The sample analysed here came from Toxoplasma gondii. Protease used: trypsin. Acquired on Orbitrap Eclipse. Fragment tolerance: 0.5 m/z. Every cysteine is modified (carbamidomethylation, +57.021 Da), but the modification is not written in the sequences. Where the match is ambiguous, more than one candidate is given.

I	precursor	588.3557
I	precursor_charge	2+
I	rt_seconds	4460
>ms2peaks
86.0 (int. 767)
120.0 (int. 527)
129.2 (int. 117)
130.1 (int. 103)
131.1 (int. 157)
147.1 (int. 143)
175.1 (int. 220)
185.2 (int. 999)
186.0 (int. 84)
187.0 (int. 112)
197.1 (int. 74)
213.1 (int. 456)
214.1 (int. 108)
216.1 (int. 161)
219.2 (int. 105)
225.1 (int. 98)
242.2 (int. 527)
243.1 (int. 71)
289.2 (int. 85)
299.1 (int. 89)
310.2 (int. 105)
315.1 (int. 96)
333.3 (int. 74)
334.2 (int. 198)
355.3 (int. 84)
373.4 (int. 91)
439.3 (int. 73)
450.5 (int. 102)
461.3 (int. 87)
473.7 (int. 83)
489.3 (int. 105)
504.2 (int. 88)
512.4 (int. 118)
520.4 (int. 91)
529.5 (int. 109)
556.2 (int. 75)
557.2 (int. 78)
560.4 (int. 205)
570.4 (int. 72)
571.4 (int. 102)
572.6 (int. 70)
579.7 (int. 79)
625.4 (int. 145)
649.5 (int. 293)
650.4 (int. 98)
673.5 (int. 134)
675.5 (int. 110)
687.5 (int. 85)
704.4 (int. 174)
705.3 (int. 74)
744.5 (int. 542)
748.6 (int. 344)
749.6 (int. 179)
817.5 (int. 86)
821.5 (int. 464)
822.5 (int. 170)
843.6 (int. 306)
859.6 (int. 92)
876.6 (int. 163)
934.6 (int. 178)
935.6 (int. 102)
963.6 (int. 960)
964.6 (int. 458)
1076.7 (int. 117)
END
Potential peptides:
- VLSQVEFLIK: 99%
Molecular formula: C56H94N12O15; Theoretical neutral mass: 1174.6962 Da; Mass error: +0.6 ppm; Share of listed intensity explained: 53%; Cleavages seen: 8 of 9; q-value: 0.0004; Protein: Uncharacterized protein (TGME49_222350, S8GJP0); Location: 197-206; Neutral mass: 1174.697 Da; Order not shown by the fragments: none
Annotation:
ion	m/z
a2	185.2
y8	963.6
Imm-L/I	86.0
y2-18	242.2
Imm-F	120.0
y8 M+1	964.6
b2	213.1
y6	748.6
y5	649.5
y6 M+1	749.6
y7	876.6
y1	147.1
y9	1076.7
y1-18	129.2
y5 M+1	650.4
y7-17	859.6
y4	520.4
y3	373.4
y3-18	355.3
precursor-18^2+	579.7